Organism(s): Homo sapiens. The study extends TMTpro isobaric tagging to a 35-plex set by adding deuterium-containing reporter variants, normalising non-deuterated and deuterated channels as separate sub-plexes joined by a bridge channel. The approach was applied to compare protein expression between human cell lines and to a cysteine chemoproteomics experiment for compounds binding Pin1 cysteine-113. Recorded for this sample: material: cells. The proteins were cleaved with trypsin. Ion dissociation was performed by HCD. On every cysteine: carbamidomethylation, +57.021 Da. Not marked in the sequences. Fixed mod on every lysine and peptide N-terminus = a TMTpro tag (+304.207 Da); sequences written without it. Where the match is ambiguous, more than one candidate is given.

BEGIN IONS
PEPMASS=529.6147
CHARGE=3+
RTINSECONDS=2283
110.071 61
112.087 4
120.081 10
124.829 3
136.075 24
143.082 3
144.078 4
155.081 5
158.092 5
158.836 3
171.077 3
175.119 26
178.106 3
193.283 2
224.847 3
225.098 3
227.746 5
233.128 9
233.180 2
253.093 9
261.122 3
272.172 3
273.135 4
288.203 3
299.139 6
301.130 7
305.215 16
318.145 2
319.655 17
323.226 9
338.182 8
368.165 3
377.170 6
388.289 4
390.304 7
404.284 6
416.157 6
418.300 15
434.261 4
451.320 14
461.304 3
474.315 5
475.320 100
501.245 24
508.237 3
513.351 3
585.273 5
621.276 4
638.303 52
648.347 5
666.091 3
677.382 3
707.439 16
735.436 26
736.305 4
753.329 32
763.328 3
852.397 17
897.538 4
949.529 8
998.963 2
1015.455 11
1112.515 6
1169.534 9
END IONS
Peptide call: LGPYVDHYYR
Estimated probability: 0.99
Mods: only the fixed ones
Chemical formula: C69[13C]7H108N16[15N]2O19
Precursor error: +0.6 ppm
Cleavages seen: 9 of 9
Source protein: Anaphase-promoting complex subunit 1 (ANAPC1, Q9H1A4)
Species: Homo sapiens
Neutral mass: 1585.822 Da
Fragment assignments:
175.119: y1 +R
338.182: y2 +Y
501.245: y3 +Y
638.303: y4 +H
319.655: y4++
753.329: y5 +D
377.170: y5++
852.397: y6 +V
1015.455: y7 +Y
508.237: y7++
1112.515: y8 +P
1169.534: y9 +G
585.273: y9++
418.300: b1 +L
475.320: b2 +G
735.436: b4 +PY
949.529: b6 +VD
158.092: y1-NH3
621.276: y4-NH3
736.305: y5-NH3
368.165: y5-H2O++
390.304: a1
707.439: a4
155.081: int. GP
225.098: int. DH-CO
233.128: int. PY-CO
253.093: int. DH
261.122: int. PY
273.135: int. HY-CO
301.130: int. HY
318.145: int. GPY
416.157: int. DHY
110.071: H immonium
112.087: R-NH3 immonium
136.075: Y immonium
305.215: tag ion